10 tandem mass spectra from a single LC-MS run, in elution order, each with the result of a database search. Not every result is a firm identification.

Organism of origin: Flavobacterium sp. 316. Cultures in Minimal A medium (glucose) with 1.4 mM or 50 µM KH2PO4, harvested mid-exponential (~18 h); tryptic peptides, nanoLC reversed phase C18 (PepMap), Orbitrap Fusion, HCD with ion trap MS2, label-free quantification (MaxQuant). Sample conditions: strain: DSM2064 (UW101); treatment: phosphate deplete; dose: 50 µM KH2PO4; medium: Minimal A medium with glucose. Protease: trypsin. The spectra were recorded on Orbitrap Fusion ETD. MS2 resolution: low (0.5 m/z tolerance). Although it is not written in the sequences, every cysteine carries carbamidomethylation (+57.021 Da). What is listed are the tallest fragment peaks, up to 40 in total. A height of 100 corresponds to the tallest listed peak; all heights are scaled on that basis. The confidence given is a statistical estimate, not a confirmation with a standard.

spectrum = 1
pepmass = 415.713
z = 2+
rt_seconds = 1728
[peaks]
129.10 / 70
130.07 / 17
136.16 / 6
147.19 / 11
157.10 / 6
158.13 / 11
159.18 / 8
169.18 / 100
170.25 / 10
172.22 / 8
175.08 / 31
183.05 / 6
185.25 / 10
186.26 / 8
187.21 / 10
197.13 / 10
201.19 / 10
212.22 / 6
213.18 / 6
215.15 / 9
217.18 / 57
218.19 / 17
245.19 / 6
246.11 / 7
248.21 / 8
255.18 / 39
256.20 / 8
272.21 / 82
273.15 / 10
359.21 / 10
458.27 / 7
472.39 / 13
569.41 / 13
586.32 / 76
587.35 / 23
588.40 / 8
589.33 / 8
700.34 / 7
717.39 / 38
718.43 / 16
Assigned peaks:
* 175.08 = y1+
* 272.21 = y2+
* 472.39 = y4+
* 586.32 = y5+
* 717.39 = y6+
* 245.19 = b2+
* 359.21 = b3+
* 157.10 = y1-H2O+
* 158.13 = y1-NH3+
* 255.18 = y2-NH3+
* 700.34 = y6-NH3+
* 217.18 = a2+
* 587.35 = y5+ 13C
* 718.43 = y6+ 13C
Likeliest peptide: IMNAEPR (confidence 0.80)

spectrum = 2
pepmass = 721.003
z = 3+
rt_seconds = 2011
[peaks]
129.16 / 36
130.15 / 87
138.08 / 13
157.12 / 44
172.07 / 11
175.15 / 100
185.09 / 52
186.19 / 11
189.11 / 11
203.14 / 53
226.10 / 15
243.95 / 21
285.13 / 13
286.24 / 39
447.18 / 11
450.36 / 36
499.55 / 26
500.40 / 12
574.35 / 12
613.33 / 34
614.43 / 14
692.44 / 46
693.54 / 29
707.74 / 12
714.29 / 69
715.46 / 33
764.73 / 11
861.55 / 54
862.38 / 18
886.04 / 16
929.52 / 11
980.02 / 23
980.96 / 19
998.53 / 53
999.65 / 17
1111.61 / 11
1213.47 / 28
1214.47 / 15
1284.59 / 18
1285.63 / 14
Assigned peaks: none made
Likeliest peptide: no peptide assigned

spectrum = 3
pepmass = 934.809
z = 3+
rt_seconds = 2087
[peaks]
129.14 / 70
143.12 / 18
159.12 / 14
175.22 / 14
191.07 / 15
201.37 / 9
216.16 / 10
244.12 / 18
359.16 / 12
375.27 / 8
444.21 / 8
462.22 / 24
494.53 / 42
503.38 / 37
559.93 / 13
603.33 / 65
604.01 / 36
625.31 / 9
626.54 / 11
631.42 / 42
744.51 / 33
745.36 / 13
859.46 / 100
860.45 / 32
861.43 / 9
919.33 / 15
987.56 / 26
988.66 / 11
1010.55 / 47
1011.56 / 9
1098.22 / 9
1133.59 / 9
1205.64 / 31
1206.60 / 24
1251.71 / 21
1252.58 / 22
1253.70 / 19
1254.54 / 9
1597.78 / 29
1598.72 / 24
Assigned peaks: none made
Likeliest peptide: no peptide assigned

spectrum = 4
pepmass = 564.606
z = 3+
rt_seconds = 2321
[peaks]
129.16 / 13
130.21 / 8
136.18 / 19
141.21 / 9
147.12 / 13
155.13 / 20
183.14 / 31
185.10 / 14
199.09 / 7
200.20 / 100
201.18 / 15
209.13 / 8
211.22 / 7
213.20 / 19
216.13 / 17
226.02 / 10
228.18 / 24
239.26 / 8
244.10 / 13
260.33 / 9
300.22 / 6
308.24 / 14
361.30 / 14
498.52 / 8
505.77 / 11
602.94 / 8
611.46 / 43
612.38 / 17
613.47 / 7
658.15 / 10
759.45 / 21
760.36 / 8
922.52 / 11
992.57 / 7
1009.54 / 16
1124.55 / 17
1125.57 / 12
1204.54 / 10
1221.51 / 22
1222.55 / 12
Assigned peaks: none made
Likeliest peptide: no confident match

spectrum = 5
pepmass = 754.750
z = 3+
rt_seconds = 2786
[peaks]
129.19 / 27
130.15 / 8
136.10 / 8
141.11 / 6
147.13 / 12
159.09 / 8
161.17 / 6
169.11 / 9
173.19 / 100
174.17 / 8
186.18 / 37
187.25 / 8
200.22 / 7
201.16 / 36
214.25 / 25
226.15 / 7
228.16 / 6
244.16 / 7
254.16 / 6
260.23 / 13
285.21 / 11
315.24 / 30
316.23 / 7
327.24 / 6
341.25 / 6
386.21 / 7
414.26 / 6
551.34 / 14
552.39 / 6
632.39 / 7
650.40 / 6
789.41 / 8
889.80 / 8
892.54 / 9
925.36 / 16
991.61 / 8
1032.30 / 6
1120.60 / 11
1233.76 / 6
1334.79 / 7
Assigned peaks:
* 147.13 = y1+
* 260.23 = y2+
* 159.09 = y3++
* 1233.76 = y11+
* 186.18 = b4++
* 650.40 = b14++
* 254.16 = b3-H2O+
* 244.16 = a3+
* 414.26 = a5+
* 129.19 = a2+ or y1-H2O+
* 136.10 = immonium Y
Likeliest peptide: VGDVAQTTASVGVNYEILKGLK (confidence 0.60)

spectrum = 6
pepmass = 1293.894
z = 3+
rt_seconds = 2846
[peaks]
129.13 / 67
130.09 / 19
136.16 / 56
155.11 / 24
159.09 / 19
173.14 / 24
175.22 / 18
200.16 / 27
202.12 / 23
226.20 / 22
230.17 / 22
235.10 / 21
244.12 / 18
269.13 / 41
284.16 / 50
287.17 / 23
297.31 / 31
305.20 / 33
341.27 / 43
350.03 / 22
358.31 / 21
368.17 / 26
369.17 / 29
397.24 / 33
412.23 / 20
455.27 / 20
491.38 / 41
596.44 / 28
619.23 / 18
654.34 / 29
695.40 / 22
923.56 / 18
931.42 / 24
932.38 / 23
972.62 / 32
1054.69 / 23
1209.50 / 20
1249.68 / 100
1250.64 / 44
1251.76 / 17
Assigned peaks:
* 305.20 = y3+
* 491.38 = y5+
* 654.34 = y6+
* 931.42 = y8+
* 1209.50 = y10+
* 202.12 = b3+
* 129.13 = y1-H2O+
* 230.17 = y2-H2O+
* 368.17 = b5-H2O+
* 369.17 = b5-NH3+
* 358.31 = a5+
* 287.17 = y3-H2O+ or a4+
* 136.16 = immonium Y
Likeliest peptide: GGSIADYAFNDSDPEKMTAYDKYMYDNYYSVGTK (confidence 0.60)

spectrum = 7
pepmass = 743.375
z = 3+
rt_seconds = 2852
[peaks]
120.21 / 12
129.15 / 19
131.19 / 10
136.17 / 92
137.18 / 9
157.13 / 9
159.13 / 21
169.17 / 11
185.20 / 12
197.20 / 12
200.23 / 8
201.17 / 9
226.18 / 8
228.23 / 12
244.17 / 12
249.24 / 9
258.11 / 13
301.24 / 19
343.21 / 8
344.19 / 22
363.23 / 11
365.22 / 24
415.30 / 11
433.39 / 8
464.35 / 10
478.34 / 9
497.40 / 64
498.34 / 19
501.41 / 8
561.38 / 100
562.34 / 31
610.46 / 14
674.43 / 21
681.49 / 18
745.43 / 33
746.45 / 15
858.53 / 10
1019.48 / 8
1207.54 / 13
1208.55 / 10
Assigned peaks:
* 365.22 = y3+
* 464.35 = y4+
* 561.38 = y5+
* 674.43 = y6+
* 745.43 = y7+
* 858.53 = y8+
* 159.13 = b2+
* 258.11 = b3+
* 501.41 = b5+
* 1019.48 = b9+
* 1207.54 = b11+
* 129.15 = y1-H2O+
* 200.23 = y2-H2O+
* 201.17 = y2-NH3+
* 131.19 = a2+
* 120.21 = immonium F
* 136.17 = immonium Y
* 562.34 = y5+ 13C
* 746.45 = y7+ 13C
* 1208.55 = b11+ 13C
Likeliest peptide: SAVQDFKNEMGYIAIPVM[Oxidation]AK (confidence 0.99)
Molecular formula: C99H158N24O30S2
Bonds covered: 11 of 19
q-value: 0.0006

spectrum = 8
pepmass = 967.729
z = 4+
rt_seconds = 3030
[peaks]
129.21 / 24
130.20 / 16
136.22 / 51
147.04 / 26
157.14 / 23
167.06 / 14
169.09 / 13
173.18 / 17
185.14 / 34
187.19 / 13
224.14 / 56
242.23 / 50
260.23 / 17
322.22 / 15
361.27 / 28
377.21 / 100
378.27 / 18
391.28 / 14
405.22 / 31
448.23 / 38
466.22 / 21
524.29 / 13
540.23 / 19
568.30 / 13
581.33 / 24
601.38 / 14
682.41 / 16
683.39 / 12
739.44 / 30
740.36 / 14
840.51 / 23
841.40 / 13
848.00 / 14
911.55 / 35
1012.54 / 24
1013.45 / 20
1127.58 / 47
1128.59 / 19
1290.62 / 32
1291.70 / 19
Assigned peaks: none made
Likeliest peptide: unidentified

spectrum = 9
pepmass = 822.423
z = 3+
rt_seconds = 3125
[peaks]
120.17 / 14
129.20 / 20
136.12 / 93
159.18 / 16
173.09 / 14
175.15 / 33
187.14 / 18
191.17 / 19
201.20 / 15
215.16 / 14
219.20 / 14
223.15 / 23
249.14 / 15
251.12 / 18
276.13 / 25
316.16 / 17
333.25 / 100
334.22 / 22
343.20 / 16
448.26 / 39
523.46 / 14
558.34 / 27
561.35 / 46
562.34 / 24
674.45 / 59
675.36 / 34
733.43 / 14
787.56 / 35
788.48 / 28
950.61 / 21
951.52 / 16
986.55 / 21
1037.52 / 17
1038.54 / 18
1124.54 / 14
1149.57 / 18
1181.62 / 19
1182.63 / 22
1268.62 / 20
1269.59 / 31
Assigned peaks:
* 558.34 = y5+
* 986.55 = y10+
* 1149.57 = y11+
* 219.20 = b2+
* 276.13 = b3+
* 129.20 = y1-H2O+
* 191.17 = a2+
* 448.26 = a5+
* 201.20 = b2-H2O+ or y2-NH3+
* 1124.54 = b22++ or y22++
* 120.17 = immonium F
* 136.12 = immonium Y
Likeliest peptide: AFGAEIADEVSILYGGSVKPENAK (confidence 0.90)
Molecular formula: C110H173N27O37
Bonds covered: 5 of 23
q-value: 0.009

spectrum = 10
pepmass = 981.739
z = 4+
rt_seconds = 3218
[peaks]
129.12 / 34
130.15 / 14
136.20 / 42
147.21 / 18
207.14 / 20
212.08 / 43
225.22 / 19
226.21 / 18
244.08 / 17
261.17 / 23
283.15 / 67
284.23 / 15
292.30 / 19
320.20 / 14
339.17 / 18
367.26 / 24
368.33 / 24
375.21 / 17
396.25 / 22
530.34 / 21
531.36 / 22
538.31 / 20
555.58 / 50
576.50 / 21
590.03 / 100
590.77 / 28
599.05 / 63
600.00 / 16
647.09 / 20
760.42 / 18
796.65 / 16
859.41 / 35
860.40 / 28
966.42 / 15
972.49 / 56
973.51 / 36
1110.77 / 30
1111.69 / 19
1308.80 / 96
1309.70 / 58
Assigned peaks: none made
Likeliest peptide: unidentified